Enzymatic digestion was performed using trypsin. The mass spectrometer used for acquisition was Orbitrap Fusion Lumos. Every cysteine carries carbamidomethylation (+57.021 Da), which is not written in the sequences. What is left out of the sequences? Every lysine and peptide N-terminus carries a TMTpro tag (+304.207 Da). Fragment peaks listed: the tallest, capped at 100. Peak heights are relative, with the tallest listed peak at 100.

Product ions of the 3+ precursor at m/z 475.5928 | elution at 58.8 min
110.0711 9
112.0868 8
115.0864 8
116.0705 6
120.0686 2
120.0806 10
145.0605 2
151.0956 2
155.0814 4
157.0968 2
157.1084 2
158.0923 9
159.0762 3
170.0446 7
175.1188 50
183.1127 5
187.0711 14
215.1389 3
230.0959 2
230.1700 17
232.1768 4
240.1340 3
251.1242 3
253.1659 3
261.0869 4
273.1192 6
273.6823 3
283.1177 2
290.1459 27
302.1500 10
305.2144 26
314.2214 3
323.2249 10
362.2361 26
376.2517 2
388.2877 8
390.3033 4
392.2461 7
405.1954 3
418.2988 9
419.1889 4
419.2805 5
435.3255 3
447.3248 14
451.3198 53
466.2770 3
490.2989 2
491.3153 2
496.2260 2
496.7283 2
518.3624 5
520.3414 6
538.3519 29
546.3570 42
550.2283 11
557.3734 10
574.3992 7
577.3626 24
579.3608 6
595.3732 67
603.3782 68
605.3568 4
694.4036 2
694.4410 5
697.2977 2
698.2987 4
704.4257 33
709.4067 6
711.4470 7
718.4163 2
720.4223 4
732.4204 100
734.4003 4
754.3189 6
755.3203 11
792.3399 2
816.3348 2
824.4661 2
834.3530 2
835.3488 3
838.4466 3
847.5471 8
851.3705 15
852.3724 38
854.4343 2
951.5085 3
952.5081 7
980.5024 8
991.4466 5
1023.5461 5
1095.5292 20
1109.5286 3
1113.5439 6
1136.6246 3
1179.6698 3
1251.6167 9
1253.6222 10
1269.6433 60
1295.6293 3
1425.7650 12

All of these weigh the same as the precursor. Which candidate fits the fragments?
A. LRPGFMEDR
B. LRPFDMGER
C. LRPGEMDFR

A, which is LRPGFMEDR.

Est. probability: 99%
What each peak is: y1 at 175.1188, y2 at 290.1459, y3 at 419.1889, y4 at 550.2283, y5 at 697.2977, y6 at 754.3189, y7 at 851.3705, b1 at 418.2988, b2 at 574.3992, y1-H2O at 157.1084, y1-NH3 at 158.0923, y2-NH3 at 273.1192, y7-NH3 at 834.3530, b2-NH3 at 557.3734, b4-NH3 at 711.4470, a1 at 390.3033, immonium R-NH3 at 112.0868, immonium F at 120.0806, intact tag at 305.2144